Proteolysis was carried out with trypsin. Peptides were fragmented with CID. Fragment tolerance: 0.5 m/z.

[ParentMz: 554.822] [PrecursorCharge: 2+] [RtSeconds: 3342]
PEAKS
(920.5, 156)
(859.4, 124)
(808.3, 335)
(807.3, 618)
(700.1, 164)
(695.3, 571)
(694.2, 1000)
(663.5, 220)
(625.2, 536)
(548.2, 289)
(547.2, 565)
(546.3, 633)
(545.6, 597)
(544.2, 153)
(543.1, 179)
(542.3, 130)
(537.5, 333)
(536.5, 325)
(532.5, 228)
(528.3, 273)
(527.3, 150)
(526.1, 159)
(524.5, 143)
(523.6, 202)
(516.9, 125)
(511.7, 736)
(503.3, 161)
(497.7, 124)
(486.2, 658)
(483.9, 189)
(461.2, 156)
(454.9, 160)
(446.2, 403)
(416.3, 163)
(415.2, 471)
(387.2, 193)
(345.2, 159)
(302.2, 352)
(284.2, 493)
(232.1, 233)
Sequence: TSIIFTTLGR
Match probability: 99%
Mods: none
Theoretical neutral mass: 1107.6288 Da
Cleavages seen: 7 of 9
Fragment ions: 694.2: y6; 807.3: y7; 545.6: parent-H2O²⁺; 695.3: y6+i; 547.2: y5; 284.2: b3-H2O; 415.2: b4; 446.2: y4; 302.2: b3; 808.3: y7+i; 232.1: y2; 663.5: b6; 387.2: a4; 416.3: b4+i; 345.2: y3; 920.5: y8; 859.4: b8-H2O